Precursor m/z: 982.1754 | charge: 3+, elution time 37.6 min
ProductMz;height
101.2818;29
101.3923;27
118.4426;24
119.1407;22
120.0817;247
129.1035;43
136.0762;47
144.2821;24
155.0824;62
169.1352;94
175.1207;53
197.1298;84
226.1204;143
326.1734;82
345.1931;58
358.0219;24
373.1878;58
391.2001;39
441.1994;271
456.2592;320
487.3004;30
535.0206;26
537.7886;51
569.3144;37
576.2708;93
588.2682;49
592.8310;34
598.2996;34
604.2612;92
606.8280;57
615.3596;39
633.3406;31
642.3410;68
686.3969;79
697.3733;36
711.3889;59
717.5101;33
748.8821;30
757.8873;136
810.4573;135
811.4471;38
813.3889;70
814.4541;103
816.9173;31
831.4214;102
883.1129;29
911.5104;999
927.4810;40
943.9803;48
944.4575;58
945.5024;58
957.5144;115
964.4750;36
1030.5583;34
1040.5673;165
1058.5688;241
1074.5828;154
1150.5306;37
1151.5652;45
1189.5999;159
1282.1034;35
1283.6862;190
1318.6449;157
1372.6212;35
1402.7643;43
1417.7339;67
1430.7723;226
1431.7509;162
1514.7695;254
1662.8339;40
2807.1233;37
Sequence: IPIHSYVFTPGAFPVEDYPGAAQQIAR
Chance of being right: 0.99
Chemical formula: C138H202N34O38
Theoretical neutral mass: 2943.4919 Da
Precursor error: +4.2 ppm
Protein: Acetyl-coenzyme A carboxylase carboxyl transferase subunits beta/alpha (C3Y92_14705, A0A4P6HMF1)
Peak identities:
| m/z | ion |
|---|---|
| 120.0817 | imm. F |
| 136.0762 | imm. Y |
| 155.0824 | internal-PG |
| 169.1352 | internal-PV-28 |
| 175.1207 | y1 |
| 197.1298 | internal-PV |
| 226.1204 | internal-PGA |
| 326.1734 | internal-PVE |
| 373.1878 | internal-PGAF |
| 441.1994 | internal-PVED |
| 456.2592 | y9^2 |
| 487.3004 | y4 |
| 537.7886 | y10^2 |
| 569.3144 | b10-18^2 |
| 598.2996 | internal-PIHSY |
| 604.2612 | internal-PVEDY |
| 606.8280 | b11^2 |
| 615.3596 | y5 |
| 633.3406 | b12-18^2 |
| 642.3410 | b12^2 |
| 686.3969 | y6 |
| 697.3733 | internal-PIHSYV |
| 711.3889 | b6 |
| 748.8821 | y14-18^2 |
| 757.8873 | y14^2 |
| 810.4573 | b7 |
| 814.4541 | y8 |
| 831.4214 | y15^2 |
| 911.5104 | y9 |
| 943.9803 | y18^2 |
| 957.5144 | b8 |
| 1040.5673 | b9-18 |
| 1058.5688 | b9 |
| 1074.5828 | y10 |
| 1189.5999 | y11 |
| 1283.6862 | b12 |
| 1318.6449 | y12 |
| 1402.7643 | a13 |
| 1430.7723 | b13 |
| 1514.7695 | y14 |

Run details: Experimental condition: material: cells; genotype: wild type; treatment: electron donor: methanol; dose: 20 mM; medium: sulfate basal medium with cobalt and vitamin B12; time: mid-exponential phase. Enzyme: trypsin. These are HCD spectra acquired on Orbitrap Exploris 480.